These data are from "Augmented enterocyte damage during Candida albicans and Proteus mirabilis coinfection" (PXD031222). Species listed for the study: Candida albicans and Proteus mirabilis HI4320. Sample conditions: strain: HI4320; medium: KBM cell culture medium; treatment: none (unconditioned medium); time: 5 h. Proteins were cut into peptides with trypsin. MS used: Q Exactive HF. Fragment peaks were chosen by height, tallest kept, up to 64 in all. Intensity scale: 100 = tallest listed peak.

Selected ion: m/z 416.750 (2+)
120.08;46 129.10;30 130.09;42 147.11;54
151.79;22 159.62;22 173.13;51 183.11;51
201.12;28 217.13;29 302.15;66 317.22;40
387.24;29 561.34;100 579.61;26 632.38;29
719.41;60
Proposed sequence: ISAPFGLK - confident
Modified residues: none; Monoisotopic mass: 831.4854 Da; Matched intensity: 82%; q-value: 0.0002; Protein's organism: Proteus mirabilis; Measured neutral mass: 831.485 Da; Residues whose order the peaks leave open: P4-F5, G6-L7
Fragment annotation:
120.08;46(immonium F) 129.10;30(y1-18) 130.09;42(y1-17) 147.11;54(y1)
151.79;22(?) 159.62;22(?) 173.13;51(a2) 183.11;51(b2-18)
201.12;28(b2) 217.13;29(?) 302.15;66(internal PFG) 317.22;40(y3)
387.24;29(?) 561.34;100(y5) 579.61;26(?) 632.38;29(y6)
719.41;60(y7)